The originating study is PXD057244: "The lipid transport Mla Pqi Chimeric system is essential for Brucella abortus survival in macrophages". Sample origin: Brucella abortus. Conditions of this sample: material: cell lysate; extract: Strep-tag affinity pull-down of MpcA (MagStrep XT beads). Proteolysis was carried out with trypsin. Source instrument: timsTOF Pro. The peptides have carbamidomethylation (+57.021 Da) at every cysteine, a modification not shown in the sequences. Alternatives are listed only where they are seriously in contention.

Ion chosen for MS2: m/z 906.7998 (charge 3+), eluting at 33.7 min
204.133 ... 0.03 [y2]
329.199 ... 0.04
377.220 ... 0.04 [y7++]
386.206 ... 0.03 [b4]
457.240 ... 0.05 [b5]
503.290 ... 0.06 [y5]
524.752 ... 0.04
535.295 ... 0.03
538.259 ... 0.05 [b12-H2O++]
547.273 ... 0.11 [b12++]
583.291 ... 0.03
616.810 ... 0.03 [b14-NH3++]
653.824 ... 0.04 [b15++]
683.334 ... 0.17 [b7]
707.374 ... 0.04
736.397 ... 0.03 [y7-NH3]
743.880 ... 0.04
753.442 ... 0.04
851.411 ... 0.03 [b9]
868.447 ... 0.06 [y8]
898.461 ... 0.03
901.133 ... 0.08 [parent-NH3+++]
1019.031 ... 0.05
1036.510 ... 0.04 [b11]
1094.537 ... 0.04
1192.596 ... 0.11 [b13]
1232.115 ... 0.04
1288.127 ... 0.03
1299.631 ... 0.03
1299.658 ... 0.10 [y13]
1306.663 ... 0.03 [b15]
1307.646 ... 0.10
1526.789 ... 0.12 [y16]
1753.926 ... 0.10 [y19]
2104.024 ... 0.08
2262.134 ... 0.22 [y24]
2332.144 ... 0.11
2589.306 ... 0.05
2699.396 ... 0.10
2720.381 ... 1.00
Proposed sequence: KGAEAPEPANAGVGGIGSSSIDHIDIAGK
Chance of being right: 99%
Formula: C115H188N34O42; Calculated mass: 2717.3620 Da; Mass error: +5.7 ppm; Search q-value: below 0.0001; Measured neutral mass: 2717.378 Da